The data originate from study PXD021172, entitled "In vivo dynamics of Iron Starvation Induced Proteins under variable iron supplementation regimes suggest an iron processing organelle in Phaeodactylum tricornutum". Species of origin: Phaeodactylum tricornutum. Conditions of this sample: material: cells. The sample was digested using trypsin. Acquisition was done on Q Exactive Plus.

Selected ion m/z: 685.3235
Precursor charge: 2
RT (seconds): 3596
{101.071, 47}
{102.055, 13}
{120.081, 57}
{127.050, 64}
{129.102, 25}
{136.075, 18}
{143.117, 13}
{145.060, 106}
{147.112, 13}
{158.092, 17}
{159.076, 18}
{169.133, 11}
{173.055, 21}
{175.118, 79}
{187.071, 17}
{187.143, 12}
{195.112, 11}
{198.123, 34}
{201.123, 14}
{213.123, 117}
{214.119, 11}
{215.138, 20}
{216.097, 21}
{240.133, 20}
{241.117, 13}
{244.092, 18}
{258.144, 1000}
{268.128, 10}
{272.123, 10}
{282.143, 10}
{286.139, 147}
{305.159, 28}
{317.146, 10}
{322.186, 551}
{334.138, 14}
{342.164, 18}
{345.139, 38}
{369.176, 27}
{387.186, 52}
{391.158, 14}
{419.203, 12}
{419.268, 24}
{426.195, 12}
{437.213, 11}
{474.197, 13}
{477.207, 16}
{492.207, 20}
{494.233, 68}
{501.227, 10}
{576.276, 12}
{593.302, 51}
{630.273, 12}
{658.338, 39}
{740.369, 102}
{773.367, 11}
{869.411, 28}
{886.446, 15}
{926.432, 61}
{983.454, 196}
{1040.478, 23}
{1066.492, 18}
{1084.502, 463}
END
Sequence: (+57.02)-DITGGEFVGDFR
Posterior probability: 0.65
Lower-ranked matches: D(+57.02)ITGGEFVGDFR (0.20)
These differ only in where the modification sits.
Measured neutral mass: 1368.632 Da
Peak identities (first sequence): 258.144 [a2] | 322.186 [y2] | 1084.502 [y10] | 983.454 [y9] | 286.139 [b2] | 145.060 [a1] | 740.369 [y6] | 175.118 [y1] | 494.233 [y4] | 926.432 [y8] | 120.081 [immonium F] | 387.186 [b3] | 593.302 [y5] | 345.139 [TGGE internal] | 869.411 [y7] | 305.159 [y2-NH3] | 369.176 [b3-H2O] | 173.055 [b1] | 216.097 [TGG internal] | 215.138 [IT internal] | 159.076 [TG internal] | 1066.492 [y10-H2O] | 244.092 [GGE internal] | 187.071 [GE internal] | 158.092 [y1-NH3] | 477.207 [y4-NH3] | 334.138 [GEF internal] | 391.158 [GGEF internal] | 102.055 [immonium E] | 630.273 [b6] | 187.143 [IT-CO internal] | 419.203 [y3-H2O] | 426.195 [b4-H2O] | 576.276 [y5-NH3] | 437.213 [y3] | 272.123 [VGD internal] | 268.128 [b2-H2O] | 501.227 [b5]